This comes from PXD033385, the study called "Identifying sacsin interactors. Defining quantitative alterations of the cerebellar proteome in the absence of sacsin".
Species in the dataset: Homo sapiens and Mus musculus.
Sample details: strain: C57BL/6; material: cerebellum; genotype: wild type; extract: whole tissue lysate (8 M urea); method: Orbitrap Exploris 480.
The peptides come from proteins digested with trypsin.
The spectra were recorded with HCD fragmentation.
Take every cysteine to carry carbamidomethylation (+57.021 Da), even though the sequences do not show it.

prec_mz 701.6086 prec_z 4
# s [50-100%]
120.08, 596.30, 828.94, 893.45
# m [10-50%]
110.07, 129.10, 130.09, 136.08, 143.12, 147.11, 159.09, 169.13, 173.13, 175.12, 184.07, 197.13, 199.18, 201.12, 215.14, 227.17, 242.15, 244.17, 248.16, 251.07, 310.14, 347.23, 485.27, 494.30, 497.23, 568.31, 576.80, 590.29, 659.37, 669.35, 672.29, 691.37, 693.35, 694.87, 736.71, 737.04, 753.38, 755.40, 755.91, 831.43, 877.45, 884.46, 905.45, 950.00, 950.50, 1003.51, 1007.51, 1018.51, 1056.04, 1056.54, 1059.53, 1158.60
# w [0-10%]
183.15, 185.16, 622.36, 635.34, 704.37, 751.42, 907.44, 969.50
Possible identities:
  VPVGDQPPDIEFQIRDMLMQFVTK | very high, 99%
Monoisotopic mass: 2802.4085 Da; Precursor neutral mass: 2802.405 Da
What each peak is:
120.08: Imm-F
129.10: y1-H2O+
130.09: y1-NH3+
147.11: y1+
169.13: a2+
173.13: internal VT-CO
197.13: b2+
201.12: internal VT
242.15: internal QI
248.16: y2+
310.14: internal PPD
347.23: y3+
494.30: y4+
497.23: internal PVGDQ
568.31: a6+
596.30: b6+
622.36: y5+
691.37: y11++
693.35: b7+
704.37: y17+++
736.71: y18+++
737.04: y18+++ 13C
753.38: y6+
755.40: y12++
828.94: y13++
884.46: y14-H2O++
893.45: y14++
905.45: b9+
950.00: y15++
950.50: y15++ 13C
1007.51: y16++
1018.51: b10+
1056.04: y17++